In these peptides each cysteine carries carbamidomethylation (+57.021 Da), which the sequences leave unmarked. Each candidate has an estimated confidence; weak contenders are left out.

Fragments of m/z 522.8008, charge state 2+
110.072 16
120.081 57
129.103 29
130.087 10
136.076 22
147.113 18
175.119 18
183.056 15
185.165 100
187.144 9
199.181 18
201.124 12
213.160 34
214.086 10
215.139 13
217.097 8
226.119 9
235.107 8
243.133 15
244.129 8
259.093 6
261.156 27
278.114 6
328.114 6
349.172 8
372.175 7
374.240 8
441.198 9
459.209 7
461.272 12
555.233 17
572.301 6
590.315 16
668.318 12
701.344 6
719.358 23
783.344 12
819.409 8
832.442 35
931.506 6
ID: LVIEESLNK
Est. probability: 0.99
Mods: none
Elemental formula: C46H81N11O16
Share of listed intensity explained: 60%
Bond coverage: 8 of 8
Observed mass: 1043.587 Da
What each peak is:
185.165 a2
832.442 y7
213.160 b2
129.103 y1-18
261.156 y2
719.358 y6
147.113 y1
590.315 y5
243.133 int IE
215.139 int IE-28
461.272 y4
201.124 int SL
130.087 y1-17
374.240 y3
244.129 y2-17
372.175 int IEE
459.209 int IEES
701.344 y6-18
259.093 int EE
931.506 y8
572.301 y5-18

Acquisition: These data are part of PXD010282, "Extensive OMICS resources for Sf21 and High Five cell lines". The study's record names Spodoptera frugiperda and Trichoplusia ni. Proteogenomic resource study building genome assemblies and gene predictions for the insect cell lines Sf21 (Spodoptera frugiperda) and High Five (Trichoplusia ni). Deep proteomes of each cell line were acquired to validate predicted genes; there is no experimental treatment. Digestion: trypsin. Peaks come from MaxQuant's processed lists, in which most multiply charged fragments are given as 1+.